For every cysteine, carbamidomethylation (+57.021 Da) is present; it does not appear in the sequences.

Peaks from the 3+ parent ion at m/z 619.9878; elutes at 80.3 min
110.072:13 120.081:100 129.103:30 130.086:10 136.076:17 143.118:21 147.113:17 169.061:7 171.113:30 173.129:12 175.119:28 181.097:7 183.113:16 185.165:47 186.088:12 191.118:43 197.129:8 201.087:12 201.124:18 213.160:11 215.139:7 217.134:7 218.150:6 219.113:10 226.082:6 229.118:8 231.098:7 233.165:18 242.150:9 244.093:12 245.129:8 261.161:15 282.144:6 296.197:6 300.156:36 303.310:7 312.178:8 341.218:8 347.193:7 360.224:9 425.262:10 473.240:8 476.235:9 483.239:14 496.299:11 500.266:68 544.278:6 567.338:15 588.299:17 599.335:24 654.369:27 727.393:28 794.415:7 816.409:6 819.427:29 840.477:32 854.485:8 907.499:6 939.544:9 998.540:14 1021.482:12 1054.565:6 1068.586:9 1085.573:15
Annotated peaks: 110.07: imm H; 173.13: a2; 175.12: y1; 183.11: b2-H2O; 201.12: b2; 296.20: b3-H2O; 312.18: y2; 425.26: y3; 496.30: y4; 567.34: y5; 654.37: y6; 854.49: y8; 998.54: y10; 1085.57: y11
Best hit: LSLPTTCSGSSLSAAIHR [99%]
Molecular formula: C77H132N24O27S
Calculated monoisotopic mass: 1856.9414 Da
Explained intensity: 19%
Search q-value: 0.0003
Source protein: Growth factor receptor-bound protein 7 (Grb7, Q03160)
Protein's organism: Mus musculus
Order not fixed by the main ion series: L1-S2, L3-C7, G9-S10, S11-L12
Probable second peptide in the scan: AFSDPFVEAEK (2+, m/z 620.30): 147.11: y1; 219.11: b2; 347.19: y3; 476.24: y4; 819.43: y7; 1021.48: y9

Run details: Source species: Mus musculus. Proteolysis: trypsin. The instrument was Q Exactive HF, and the fragmentation method was HCD.